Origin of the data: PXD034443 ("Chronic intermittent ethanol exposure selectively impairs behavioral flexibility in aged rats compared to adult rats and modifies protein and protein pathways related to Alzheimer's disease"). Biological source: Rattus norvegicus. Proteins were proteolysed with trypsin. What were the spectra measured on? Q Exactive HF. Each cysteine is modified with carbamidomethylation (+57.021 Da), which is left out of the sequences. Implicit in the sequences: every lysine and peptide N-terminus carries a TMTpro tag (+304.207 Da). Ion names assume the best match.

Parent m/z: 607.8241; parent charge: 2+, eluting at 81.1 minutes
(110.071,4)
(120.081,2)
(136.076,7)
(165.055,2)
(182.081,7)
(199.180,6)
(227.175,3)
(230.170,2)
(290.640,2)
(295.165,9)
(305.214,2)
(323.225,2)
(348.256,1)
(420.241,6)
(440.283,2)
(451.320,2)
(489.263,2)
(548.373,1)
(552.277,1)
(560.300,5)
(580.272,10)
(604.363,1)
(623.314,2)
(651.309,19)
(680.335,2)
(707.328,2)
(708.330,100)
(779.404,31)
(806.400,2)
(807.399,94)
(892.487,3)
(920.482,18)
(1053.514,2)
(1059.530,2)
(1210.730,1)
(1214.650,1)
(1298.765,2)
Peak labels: 182.081: y1 +Y, 295.165: y2 +L, 420.241: b1 +D, 580.272: b2 +C, 651.309: b3 +A, 708.330: b4 +G, 807.399: b5 +V, 920.482: b6 +I, 552.277: a2, 623.314: a3, 680.335: a4, 779.404: a5, 892.487: a6, 199.180: int. IL-CO, 227.175: int. IL, 136.076: Imm-Y, 305.214: tag ion
Putative peptide: DCAGVILY (high)
PTMs: only the fixed ones
Elemental formula: C48[13C]7H88N10[15N]2O16S
Monoisotopic mass: 1213.6338 Da
Share of listed intensity explained: 89%
Bond coverage: 7 of 7
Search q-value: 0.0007
Protein's organism: Rattus norvegicus